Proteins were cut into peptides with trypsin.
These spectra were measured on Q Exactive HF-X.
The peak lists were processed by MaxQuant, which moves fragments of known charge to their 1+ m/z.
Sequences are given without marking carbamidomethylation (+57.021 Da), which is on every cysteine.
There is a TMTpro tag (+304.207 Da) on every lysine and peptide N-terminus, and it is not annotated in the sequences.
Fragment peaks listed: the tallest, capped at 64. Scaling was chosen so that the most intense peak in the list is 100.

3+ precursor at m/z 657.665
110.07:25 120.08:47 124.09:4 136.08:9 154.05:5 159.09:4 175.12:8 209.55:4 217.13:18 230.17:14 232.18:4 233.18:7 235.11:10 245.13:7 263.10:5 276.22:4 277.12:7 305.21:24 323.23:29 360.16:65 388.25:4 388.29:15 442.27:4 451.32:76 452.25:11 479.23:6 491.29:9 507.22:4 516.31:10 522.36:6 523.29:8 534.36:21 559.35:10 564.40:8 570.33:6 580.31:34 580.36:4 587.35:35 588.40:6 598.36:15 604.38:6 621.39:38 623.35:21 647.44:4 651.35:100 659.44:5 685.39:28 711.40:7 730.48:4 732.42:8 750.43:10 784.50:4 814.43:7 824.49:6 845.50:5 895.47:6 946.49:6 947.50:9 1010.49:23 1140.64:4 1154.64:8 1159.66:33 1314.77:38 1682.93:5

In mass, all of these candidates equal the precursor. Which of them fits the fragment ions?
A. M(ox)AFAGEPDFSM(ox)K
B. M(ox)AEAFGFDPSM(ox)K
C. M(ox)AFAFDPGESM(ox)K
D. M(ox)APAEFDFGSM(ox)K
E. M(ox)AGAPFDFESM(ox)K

Option E: M(ox)AGAPFDFESM(ox)K.

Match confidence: very strong, 99%
Ions assigned:
451.32  y1
598.36  y2
685.39  y3
814.43  y4
452.25  b1
523.29  b2
580.31  b3
651.35  b4
895.47  b6
1010.49  b7
534.36  y2-CH4SO
621.39  y3-CH4SO
750.43  y4-CH4SO
516.31  b3-CH4SO
587.35  b4-CH4SO
946.49  b7-CH4SO
623.35  a4
360.16  int(PFD)
507.22  int(PFDF)
120.08  imm(F)
305.21  tag ion